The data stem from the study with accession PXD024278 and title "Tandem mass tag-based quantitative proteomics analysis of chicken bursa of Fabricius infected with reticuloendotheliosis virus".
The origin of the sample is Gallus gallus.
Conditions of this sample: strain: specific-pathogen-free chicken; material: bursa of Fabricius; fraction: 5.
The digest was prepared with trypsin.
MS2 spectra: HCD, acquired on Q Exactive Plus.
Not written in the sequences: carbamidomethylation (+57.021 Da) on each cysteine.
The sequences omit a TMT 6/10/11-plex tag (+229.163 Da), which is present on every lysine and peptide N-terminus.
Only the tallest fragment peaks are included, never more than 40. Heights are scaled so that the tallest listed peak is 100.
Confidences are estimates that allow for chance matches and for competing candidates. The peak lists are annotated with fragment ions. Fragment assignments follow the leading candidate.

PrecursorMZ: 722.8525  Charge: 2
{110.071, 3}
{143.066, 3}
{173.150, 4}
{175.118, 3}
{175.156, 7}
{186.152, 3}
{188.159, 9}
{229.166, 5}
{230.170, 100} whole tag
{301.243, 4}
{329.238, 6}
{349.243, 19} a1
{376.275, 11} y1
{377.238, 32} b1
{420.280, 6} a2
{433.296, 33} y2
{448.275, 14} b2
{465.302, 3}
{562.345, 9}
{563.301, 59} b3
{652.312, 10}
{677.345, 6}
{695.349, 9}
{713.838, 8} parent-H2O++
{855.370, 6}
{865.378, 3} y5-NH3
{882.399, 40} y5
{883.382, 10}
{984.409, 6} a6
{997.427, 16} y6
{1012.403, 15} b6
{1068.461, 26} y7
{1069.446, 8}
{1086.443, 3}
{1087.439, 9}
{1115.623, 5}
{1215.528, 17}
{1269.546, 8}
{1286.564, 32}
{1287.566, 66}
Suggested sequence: FADCCEGK
How sure: near certain
Mods: only the fixed ones; Elemental formula: C55[13C]8H99N13[15N]2O19S2; Precursor error: +0.9 ppm; Explained intensity: 61%; Bonds covered: 5 of 7; Measured neutral mass: 1443.690 Da